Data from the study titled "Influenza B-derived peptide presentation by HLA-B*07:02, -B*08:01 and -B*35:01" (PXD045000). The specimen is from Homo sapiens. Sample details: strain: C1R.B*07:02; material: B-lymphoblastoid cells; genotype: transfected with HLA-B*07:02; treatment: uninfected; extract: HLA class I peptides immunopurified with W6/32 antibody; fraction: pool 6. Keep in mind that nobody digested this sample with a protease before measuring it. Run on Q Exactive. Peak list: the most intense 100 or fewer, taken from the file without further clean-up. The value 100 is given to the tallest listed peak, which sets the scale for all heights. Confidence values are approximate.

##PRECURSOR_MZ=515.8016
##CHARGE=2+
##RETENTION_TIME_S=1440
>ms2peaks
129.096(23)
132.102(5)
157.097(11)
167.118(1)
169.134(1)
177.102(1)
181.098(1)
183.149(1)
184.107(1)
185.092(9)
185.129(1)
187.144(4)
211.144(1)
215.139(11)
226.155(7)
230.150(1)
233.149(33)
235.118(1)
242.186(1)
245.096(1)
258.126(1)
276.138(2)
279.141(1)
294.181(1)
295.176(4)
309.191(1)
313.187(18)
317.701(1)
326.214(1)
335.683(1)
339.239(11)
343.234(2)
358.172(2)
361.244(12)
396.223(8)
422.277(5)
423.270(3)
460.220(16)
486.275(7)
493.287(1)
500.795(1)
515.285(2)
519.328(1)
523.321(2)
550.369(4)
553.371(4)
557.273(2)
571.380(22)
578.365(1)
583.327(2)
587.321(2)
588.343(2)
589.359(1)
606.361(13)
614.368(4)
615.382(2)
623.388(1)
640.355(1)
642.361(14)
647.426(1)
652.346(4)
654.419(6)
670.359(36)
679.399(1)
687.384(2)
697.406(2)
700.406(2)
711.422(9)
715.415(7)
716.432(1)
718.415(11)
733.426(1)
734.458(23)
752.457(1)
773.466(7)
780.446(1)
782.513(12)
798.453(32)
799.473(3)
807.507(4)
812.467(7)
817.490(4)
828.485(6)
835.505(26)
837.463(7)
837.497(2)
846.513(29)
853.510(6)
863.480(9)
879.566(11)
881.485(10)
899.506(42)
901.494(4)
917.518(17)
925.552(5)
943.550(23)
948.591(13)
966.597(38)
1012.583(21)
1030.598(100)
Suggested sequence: SPKM[Oxidation]PLKTL
Conf.: 99%
Chemical formula: C46H83N11O13S | Precursor error: -0.6 ppm | Bond coverage: 7 of 8 | Source protein: E3 ubiquitin-protein ligase RNF213 (RNF213, Q63HN8) | Residues: 2852-2860 | Organism: Homo sapiens
Peaks accounted for: 132.102 (y1+), 233.149 (y2+), 361.244 (y3+), 571.380 (y5+), 718.415 (y6+), 846.513 (y7+), 185.092 (b2+), 313.187 (b3+), 460.220 (b4+), 557.273 (b5+), 279.141 (b5++), 670.359 (b6+), 335.683 (b6++), 798.453 (b7+), 899.506 (b8+), 215.139 (y2-H2O+), 343.234 (y3-H2O+), 553.371 (y5-H2O+), 654.419 (y6-CH4SO+), 700.406 (y6-H2O+), 782.513 (y7-CH4SO+), 879.566 (y8-CH4SO+), 925.552 (y8-H2O+), 295.176 (b3-H2O+), 396.223 (b4-CH4SO+), 606.361 (b6-CH4SO+), 652.346 (b6-H2O+), 734.458 (b7-CH4SO+), 780.446 (b7-H2O+), 835.505 (b8-CH4SO+), 881.485 (b8-H2O+), 157.097 (a2+), 642.361 (a6+), 1030.598 (parent+), 183.149 (internal-PL-CO), 211.144 (internal-PL), 226.155 (internal-PK), 230.150 (internal-KT), 242.186 (internal-LK), 245.096 (internal-M[Oxidation]P), 276.138 (internal-KM[Oxidation]), 339.239 (internal-PLK), 486.275 (internal-KM[Oxidation]PL), 583.327 (internal-PKM[Oxidation]PL), 711.422 (internal-PKM[Oxidation]PLK)